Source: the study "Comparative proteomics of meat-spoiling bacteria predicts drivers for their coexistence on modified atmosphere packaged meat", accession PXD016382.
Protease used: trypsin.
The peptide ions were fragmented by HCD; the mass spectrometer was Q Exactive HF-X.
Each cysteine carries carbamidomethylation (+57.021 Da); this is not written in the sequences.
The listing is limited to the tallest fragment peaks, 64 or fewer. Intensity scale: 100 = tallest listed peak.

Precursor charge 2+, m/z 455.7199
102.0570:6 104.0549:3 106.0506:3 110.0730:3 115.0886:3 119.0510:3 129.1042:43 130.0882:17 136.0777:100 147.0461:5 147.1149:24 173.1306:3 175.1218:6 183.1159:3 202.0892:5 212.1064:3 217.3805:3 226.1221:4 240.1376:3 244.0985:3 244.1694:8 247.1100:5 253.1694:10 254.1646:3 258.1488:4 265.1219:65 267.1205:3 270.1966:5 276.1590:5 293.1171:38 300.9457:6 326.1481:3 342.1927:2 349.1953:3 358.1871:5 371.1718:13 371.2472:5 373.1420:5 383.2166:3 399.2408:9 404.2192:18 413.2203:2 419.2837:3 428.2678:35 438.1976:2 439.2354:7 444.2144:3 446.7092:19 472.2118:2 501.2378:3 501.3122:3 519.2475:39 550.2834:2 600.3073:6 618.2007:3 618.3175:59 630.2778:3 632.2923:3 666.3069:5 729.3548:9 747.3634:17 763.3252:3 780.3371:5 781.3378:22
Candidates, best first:
#1 YEVDGAEK (near certain)
PTMs: none; Molecular formula: C39H59N9O16; Monoisotopic mass: 909.4080 Da; Matched intensity: 67%; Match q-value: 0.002; From protein: Dihydrolipoyl dehydrogenase (lpdA, A0AAW9K3A7)
Annotation:
102.0570 6 imm(E)
104.0549 3 none
106.0506 3 none
110.0730 3 none
115.0886 3 none
119.0510 3 none
129.1042 43 y1-H2O
130.0882 17 y1-NH3
136.0777 100 imm(Y)
147.0461 5 none
147.1149 24 y1
173.1306 3 none
175.1218 6 none
183.1159 3 none
202.0892 5 none
212.1064 3 none
217.3805 3 none
226.1221 4 none
240.1376 3 none
244.0985 3 internal DGA
244.1694 8 none
247.1100 5 none
253.1694 10 none
254.1646 3 none
258.1488 4 y2-H2O
265.1219 65 a2
267.1205 3 none
270.1966 5 none
276.1590 5 y2
293.1171 38 b2
300.9457 6 none
326.1481 3 none
342.1927 2 none
349.1953 3 none
358.1871 5 none
371.1718 13 none
371.2472 5 none
373.1420 5 internal DGAE
383.2166 3 none
399.2408 9 none
404.2192 18 y4
413.2203 2 none
419.2837 3 none
428.2678 35 none
438.1976 2 none
439.2354 7 none
444.2144 3 none
446.7092 19 p-H2O²⁺
472.2118 2 none
501.2378 3 y5-H2O
501.3122 3 none
519.2475 39 y5
550.2834 2 none
600.3073 6 y6-H2O
618.2007 3 none
618.3175 59 y6
630.2778 3 none
632.2923 3 none
666.3069 5 none
729.3548 9 y7-H2O
747.3634 17 y7
763.3252 3 none
780.3371 5 none
781.3378 22 none